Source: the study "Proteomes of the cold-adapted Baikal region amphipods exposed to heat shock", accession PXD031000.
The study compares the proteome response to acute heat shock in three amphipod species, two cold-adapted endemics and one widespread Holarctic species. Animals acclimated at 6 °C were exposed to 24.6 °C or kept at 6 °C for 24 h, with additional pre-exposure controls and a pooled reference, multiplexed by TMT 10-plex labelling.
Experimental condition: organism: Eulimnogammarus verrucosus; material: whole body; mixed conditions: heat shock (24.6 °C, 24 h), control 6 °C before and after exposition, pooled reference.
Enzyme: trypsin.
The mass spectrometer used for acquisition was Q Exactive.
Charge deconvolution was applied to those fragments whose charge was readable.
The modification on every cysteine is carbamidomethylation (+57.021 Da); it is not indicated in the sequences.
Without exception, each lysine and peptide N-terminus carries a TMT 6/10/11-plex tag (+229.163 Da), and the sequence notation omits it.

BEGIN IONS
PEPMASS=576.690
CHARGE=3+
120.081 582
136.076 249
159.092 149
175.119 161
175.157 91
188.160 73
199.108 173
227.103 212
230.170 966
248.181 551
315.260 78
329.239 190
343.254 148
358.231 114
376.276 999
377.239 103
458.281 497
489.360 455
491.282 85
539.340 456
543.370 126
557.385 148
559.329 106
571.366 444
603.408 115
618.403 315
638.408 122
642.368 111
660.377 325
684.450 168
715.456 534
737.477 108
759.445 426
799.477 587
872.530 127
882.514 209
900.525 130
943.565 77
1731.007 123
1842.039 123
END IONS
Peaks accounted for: y1 +K (376.28), y2 +I (489.36), y3 +E (618.40), y4 +P (715.46), y4^2 (358.23), b1 +L (343.25), b2 +D (458.28), b3 +I (571.37), b4 +L (684.45), b5 +D (799.48), b6 +T (900.53), b6-H2O (882.51), a1 (315.26), a3 (543.37), a6 (872.53), int PE-CO (199.11), int PE (227.10), cleaved tag (230.17)
Best match: LDILDTLPEIK, very high
PTMs: only the fixed ones; Elemental formula: C74[13C]8H140N14[15N]2O23; Calculated monoisotopic mass: 1727.0486 Da; Bond coverage: 10 of 10; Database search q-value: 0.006; Precursor neutral mass: 1727.048 Da; Order not shown by the fragments: none